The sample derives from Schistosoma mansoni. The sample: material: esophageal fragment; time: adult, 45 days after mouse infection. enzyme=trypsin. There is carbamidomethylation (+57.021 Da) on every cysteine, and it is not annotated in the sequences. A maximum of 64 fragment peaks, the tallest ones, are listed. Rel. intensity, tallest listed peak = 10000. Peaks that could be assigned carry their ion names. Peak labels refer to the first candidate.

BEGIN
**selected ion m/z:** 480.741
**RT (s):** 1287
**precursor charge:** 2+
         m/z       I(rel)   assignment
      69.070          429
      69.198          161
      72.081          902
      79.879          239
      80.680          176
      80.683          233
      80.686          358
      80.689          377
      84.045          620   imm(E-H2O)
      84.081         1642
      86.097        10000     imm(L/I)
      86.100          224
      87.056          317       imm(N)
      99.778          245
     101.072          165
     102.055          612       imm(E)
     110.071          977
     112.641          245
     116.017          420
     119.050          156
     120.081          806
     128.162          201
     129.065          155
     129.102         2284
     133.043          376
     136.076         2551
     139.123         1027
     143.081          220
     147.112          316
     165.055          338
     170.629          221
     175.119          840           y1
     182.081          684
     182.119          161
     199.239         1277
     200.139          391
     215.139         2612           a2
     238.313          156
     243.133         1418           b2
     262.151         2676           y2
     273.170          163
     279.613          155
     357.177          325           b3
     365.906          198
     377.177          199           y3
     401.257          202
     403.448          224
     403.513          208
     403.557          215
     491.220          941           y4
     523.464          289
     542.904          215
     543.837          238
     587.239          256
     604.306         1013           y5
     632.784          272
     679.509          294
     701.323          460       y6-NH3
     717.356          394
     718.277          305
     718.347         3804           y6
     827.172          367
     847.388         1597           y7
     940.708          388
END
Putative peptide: IENINDSR, firm, 99%
Formula: C38H65N13O16 | Calculated mass: 959.4672 Da | Share of listed intensity explained: 55% | Precursor neutral mass: 959.467 Da